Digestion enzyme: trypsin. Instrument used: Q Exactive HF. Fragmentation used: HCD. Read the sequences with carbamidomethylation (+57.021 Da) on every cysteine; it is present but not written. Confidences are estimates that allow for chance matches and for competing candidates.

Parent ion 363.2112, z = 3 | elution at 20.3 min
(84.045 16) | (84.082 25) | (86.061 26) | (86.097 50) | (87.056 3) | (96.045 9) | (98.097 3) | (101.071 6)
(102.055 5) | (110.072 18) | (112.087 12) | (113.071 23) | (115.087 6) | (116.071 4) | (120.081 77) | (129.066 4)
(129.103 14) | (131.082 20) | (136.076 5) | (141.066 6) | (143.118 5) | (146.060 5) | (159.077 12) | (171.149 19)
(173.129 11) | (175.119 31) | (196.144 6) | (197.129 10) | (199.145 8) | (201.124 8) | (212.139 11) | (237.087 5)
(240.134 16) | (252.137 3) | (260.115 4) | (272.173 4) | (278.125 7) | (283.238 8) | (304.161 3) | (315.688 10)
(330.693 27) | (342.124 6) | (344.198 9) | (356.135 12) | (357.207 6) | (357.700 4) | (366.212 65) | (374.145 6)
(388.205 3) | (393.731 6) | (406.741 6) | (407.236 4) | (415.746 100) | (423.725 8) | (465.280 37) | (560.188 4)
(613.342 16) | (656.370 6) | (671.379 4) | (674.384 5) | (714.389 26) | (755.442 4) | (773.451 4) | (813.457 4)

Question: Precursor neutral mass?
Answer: 1086.612 Da, from (m/z − 1.00728) × 3.

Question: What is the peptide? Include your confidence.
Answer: {"GTVVTGRIER": "firm, 99%"}

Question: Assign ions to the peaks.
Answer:
y7++ 415.746
y6++ 366.212
immonium L/I 86.097
y8++ 465.280
y1+ 175.119
y6-NH3+ 714.389
a2+ 131.082
int. VV-CO 171.149
y5-NH3+ 613.342
b3-H2O+ 240.134
immonium E-H2O 84.045
immonium R-NH3 112.087
b2+ 159.077
int. TV-CO 173.129
y5++ 315.688
int. VV 199.145
int. TV 201.124
y7-H2O++ 406.741
b2-H2O+ 141.066
immonium E 102.055
y6-NH3++ 357.700
y7-NH3+ 813.457
y7-NH3++ 407.236
b7+ 671.379
y2+ 304.161

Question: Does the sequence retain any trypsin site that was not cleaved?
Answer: 1 missed: after R7.

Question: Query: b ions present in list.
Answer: b2 and b7.

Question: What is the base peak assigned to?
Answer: That's y7++ at m/z 415.746, in other words the last 7 residues (VTGRIER), charge 2+.